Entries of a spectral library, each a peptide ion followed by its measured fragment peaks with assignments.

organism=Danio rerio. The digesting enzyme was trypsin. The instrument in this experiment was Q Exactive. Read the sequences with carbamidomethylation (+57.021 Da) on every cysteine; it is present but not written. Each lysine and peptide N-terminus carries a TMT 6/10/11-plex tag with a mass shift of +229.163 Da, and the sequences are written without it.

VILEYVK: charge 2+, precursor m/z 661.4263
110.072 9
120.081 20
136.076 14 imm(Y)
157.840 3
173.150 4
175.157 3
186.153 4
188.160 4
219.154 3
223.538 3
230.170 100 cleaved tag
288.203 3
301.244 23 a1+
315.259 4
329.238 27 b1+
376.276 45 y1+
442.323 24 b2+
447.314 3
473.326 3
475.344 9 y2+
529.322 3
555.408 6 b3+
570.381 4
588.322 3
638.409 11 y3+
656.452 4 a4+
665.351 4
684.451 17 b4+
719.395 4
767.453 4 y4+
790.428 4
847.515 3 b5+
880.538 6 y5+
893.457 5
993.622 4 y6+
1165.619 3
1165.737 4
Match confidence: 0.99